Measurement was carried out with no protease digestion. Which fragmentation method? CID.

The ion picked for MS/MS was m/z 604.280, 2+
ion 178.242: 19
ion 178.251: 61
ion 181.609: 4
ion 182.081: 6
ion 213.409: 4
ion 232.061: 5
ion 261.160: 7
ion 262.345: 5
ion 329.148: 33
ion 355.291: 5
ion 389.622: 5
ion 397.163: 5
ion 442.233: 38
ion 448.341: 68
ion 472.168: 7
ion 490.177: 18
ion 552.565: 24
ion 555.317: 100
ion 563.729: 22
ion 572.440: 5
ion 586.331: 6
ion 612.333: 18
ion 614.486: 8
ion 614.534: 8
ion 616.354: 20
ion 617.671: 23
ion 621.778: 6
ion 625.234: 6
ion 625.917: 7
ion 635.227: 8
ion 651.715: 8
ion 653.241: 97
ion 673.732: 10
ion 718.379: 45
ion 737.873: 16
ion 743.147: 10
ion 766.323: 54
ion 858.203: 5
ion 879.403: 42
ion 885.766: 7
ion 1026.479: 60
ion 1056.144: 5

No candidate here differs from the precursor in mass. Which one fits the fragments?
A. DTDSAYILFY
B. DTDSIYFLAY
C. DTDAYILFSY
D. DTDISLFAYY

Answer: A, DTDSAYILFY. Matches among the b and y ions: 10 for A, 2 for B, 2 for C and 2 for D.

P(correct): 99%
Peak identities: 182.081 = y(1) | 261.160 = LF internal | 329.148 = y(2) | 442.233 = y(3) | 472.168 = b(5)-H2O | 490.177 = b(5) | 555.317 = y(4) | 635.227 = b(6)-H2O | 653.241 = b(6) | 718.379 = y(5) | 766.323 = b(7) | 879.403 = b(8) | 1026.479 = b(9)